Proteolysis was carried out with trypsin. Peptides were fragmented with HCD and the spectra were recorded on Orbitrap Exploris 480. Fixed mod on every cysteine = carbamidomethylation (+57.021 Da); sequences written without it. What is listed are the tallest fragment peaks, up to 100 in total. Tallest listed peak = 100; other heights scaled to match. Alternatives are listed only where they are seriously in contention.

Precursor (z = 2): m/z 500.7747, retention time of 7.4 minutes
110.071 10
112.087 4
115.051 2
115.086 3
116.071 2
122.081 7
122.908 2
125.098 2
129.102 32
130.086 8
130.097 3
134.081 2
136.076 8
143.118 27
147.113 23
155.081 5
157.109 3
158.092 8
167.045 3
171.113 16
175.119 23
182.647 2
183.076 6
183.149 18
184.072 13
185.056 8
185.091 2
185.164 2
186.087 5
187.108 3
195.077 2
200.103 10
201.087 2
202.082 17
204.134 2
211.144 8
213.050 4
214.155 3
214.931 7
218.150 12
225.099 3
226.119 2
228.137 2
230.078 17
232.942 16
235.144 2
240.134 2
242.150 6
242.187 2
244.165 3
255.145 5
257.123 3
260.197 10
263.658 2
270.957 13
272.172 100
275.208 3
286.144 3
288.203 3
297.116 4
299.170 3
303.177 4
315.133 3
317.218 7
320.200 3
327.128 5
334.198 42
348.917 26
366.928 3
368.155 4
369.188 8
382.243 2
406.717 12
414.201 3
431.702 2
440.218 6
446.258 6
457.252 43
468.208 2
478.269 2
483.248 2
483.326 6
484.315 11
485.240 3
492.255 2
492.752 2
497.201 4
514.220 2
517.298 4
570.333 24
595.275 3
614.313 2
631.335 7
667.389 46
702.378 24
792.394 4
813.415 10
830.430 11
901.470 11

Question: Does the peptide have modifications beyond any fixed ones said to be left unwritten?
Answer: Negative.

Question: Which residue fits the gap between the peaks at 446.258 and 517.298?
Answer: The step is 71.040; alanine (A) has residue mass 71.037 and matches it.

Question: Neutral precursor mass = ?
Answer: By the relation M = (m/z − 1.00728) × 2, M is 999.535 Da.

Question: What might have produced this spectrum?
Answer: VAQANAEVAK 0.99

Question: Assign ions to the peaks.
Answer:
| m/z | ion |
|---|---|
| 129.102 | y_1-H2O |
| 143.118 | a_2 |
| 702.378 | y_7 |
| 147.113 | y_1 |
| 171.113 | b_2 |
| 406.717 | y_8-H2O(2+) |
| 218.150 | y_2 |
| 901.470 | y_9 |
| 830.430 | y_8 |
| 813.415 | y_8-NH3 |
| 130.086 | y_1-NH3 |
| 317.218 | y_3 |
| 631.335 | y_6 |
| 446.258 | y_4 |
| 517.298 | y_5 |
| 414.201 | internal NAEV |
| 299.170 | b_3 |
| 257.123 | internal ANA |
| 492.255 | prec-NH3(2+) |
| 614.313 | y_6-NH3 |